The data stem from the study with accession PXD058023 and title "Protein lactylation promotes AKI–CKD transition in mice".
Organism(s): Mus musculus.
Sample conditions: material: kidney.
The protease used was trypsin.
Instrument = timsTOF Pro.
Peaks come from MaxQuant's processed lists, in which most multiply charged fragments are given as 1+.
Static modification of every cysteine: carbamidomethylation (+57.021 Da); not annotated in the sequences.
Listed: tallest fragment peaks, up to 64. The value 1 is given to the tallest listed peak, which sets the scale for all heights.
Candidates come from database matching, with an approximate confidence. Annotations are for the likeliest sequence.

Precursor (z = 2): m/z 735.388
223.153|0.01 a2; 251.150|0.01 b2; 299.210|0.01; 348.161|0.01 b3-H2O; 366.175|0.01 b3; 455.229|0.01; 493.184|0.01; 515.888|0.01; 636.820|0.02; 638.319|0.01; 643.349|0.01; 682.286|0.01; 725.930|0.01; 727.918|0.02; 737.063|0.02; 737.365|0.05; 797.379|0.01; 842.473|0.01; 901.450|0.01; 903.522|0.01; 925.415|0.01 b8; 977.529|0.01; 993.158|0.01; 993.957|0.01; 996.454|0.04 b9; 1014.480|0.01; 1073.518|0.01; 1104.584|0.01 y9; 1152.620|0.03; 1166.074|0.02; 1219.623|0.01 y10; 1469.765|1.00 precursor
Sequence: HLDMADLEAK[hydroxyisobutyryl]LK (confidence 20%); alternatively HLDMADLEAKLK[hydroxyisobutyryl] (confidence 15%)
Precursor neutral mass: 1468.761 Da